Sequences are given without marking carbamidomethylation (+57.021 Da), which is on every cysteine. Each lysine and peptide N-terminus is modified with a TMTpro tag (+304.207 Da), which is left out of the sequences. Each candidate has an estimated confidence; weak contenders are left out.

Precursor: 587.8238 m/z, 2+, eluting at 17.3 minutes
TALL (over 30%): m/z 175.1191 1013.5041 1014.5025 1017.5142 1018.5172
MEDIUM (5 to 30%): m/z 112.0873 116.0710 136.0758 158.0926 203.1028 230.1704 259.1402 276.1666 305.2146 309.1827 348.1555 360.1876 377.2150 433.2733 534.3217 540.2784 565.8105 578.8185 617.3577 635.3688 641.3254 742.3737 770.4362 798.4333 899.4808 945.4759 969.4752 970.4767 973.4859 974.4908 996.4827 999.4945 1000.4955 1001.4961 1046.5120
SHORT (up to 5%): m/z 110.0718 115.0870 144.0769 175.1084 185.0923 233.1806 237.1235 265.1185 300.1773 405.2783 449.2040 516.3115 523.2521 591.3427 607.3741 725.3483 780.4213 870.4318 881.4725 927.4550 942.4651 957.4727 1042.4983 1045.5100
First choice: QTTYTTR
Estimated probability: 99%
Mods: only the fixed ones
Theoretical neutral mass: 1173.6314 Da
Precursor error: +1.4 ppm
Intensity explained: 36%
Bond coverage: 6 of 6
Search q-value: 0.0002
From protein: Cation-independent mannose-6-phosphate receptor (IGF2R, P11717)
Location: 882-888
Taxon: Homo sapiens
Order not shown by the fragments: none
Assigned peaks: y1 175.12; y2 276.17; y3 377.22; y4 540.28; y5 641.33; y6 742.37; b1 433.27; b2 534.32; b3 635.37; b4 798.43; b5 899.48; y1-NH3 158.09; y2-NH3 259.14; y3-NH3 360.19; y4-NH3 523.25; y6-NH3 725.35; b2-H2O 516.31; b3-H2O 617.36; b4-H2O 780.42; b5-H2O 881.47; a1 405.28; a3 607.37; a4 770.44; parent-H2O++ 578.82; immonium R-NH3 112.09; immonium Y 136.08; tag ion 305.21

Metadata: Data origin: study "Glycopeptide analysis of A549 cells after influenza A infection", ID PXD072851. Conditions of this sample: organism: Homo sapiens; influenza A virus; strain: A549; material: cells; fraction: F13. Digestion enzyme: trypsin. Ions fragmented via HCD.